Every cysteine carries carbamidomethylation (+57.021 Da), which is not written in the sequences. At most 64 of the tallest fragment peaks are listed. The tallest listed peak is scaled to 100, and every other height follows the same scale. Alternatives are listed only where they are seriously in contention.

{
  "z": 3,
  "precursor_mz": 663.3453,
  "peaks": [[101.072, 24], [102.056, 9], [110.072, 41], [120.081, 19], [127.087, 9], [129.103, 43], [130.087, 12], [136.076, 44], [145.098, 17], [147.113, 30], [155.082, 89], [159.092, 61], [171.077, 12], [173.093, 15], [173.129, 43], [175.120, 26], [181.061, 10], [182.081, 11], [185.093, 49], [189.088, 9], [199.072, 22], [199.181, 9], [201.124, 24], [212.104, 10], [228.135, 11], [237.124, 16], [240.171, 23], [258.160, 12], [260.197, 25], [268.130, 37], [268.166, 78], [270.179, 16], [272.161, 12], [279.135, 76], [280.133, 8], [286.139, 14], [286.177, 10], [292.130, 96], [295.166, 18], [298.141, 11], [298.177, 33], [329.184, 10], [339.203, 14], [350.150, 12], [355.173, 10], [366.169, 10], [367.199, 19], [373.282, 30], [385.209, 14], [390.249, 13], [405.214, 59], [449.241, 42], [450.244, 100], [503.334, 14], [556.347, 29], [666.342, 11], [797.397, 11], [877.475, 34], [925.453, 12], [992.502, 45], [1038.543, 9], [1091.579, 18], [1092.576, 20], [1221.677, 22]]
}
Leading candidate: (ac)-AATVASSHPFGGGLHPLQAK
Confidence: 0.90
Mods: acetylation on the N-terminus
Calculated mass: 1987.0276 Da
Share of listed intensity explained: 23%
Protein: cAMP-dependent protein kinase (pkac-2, Q7SHX1)
Taxon: Neurospora crassa
Residues whose order the peaks leave open: A1-A2, A5-H8, P9-H15, P16-A19
Fragment matches: 185.09 (b2) | 129.10 (y1-H2O) | 110.07 (imm H) | 268.13 (b3-H2O) | 147.11 (y1) | 556.35 (y5) | 101.07 (imm Q) | 201.12 (y2-NH3) | 1221.68 (y12) | 367.20 (b4-H2O) | 120.08 (imm F) | 385.21 (b4) | 286.14 (b3) | 130.09 (y1-NH3) | 329.18 (y3-NH3)

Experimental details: The origin of the sample is Neurospora crassa. Recorded for this sample: strain: FGSC 2489; genotype: wild type; medium: Vogel's salts, pre-grown on 2% sucrose; treatment: D-xylose; dose: 2 mM; time: 2 minute. Digestion protease: trypsin. MS used: Q Exactive.